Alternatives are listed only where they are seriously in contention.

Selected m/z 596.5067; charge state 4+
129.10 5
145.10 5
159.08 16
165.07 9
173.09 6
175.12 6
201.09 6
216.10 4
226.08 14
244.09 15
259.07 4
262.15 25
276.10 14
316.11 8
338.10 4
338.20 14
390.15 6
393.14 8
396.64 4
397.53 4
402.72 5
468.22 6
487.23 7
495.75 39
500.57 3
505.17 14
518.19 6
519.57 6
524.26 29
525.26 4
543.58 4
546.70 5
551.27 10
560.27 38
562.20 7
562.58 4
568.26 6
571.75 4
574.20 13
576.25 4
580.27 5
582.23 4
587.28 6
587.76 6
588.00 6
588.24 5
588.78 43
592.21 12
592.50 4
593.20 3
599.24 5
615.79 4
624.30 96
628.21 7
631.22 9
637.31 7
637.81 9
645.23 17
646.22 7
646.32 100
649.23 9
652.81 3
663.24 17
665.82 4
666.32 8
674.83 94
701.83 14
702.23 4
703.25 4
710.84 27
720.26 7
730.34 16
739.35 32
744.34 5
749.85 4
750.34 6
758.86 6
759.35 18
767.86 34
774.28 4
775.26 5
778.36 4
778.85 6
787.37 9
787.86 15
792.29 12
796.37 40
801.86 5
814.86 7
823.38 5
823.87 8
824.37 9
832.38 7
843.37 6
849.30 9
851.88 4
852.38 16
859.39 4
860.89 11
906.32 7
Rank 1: M[Oxidation]QNDSAENETAEGE[Carbamidomethyl]EKRESR
Probability: 0.50
Other candidates: M[Oxidation]QNDSAENETAE[Carbamidomethyl]GEEKRESR (confidence 0.25); M[Oxidation]QNDSAENETAEGEE[Carbamidomethyl]KRESR (confidence 0.10)
Too few site-determining ions to place the modification firmly.
Protein match: Caldesmon 1 (Cald1, E9QA15)
Protein positions: 137-156
Measured neutral mass: 2381.998 Da
Identified fragments, assuming the first: 145.10 int TA-28 | 159.08 int SA | 173.09 int TA | 175.12 y1 | 201.09 int AE | 216.10 int EN-28 | 226.08 int EN-18 | 244.09 int EN | 259.07 b2-17 | 262.15 y2 | 276.10 b2 | 338.20 y5^2 | 390.15 b3 | 402.72 y6^2 | 495.75 y7^2 | 505.17 b4 | 524.26 y8^2 | 574.20 b5-18 | 580.27 y9-17^2 | 588.78 y9^2 | 592.21 b5 | 599.24 b6-64 | 615.79 y10-17^2 | 624.30 y10^2 | 645.23 b6-18 | 663.24 b6 | 665.82 y11-18^2 | 666.32 y11-17^2 | 674.83 y11^2 | 730.34 y12-18^2 | 739.35 y12^2 | 774.28 b7-18 | 775.26 b7-17 | 787.37 y13-18^2 | 787.86 y13-17^2 | 792.29 b7 | 796.37 y13^2 | 851.88 y14-18^2 | 852.38 y14-17^2 | 860.89 y14^2 | 906.32 b8

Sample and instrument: Sample species: Mus musculus. Sample conditions: material: keratinocytes; genotype: Cre-inducible TurboID-MAP3K1 transgenic. Digestion protease: trypsin. Acquisition: HCD on Orbitrap Eclipse.